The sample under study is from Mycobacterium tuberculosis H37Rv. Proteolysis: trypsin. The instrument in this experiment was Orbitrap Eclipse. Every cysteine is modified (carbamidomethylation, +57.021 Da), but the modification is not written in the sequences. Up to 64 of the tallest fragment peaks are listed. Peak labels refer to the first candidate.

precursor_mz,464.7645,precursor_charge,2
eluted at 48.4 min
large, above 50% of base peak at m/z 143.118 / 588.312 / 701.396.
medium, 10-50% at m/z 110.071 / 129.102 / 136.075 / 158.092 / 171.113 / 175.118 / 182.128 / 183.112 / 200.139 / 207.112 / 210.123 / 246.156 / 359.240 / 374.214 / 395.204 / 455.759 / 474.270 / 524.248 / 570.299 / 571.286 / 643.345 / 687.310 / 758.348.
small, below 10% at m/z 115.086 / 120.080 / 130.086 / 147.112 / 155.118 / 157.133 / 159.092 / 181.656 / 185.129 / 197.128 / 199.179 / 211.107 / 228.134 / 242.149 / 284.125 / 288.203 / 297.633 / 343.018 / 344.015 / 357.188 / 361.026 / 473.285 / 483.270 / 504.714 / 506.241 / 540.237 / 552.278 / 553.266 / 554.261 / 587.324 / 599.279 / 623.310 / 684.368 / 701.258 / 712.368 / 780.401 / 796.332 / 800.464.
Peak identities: 175.12 is y(1), 288.20 is y(2), 359.24 is y(3), 474.27 is y(4), 588.31 is y(5), 701.40 is y(6), 800.46 is y(7), 228.13 is b(2), 158.09 is y(1)-NH3, 571.29 is y(5)-NH3, 684.37 is y(6)-NH3, 210.12 is b(2)-H2O, 211.11 is b(2)-NH3, 552.28 is b(5)-H2O, 553.27 is b(5)-NH3, 623.31 is b(6)-H2O, 200.14 is a(2), 455.76 is parent-H2O(2+), 157.13 is internal-AL-CO, 185.13 is internal-AL
Best hit: QVINDALR 99%
PTMs: none
Formula: C39H69N13O13
Theoretical neutral mass: 927.5138 Da
Bonds covered: 7 of 7
Protein's organism: Mycobacterium tuberculosis
Order taken from the database: none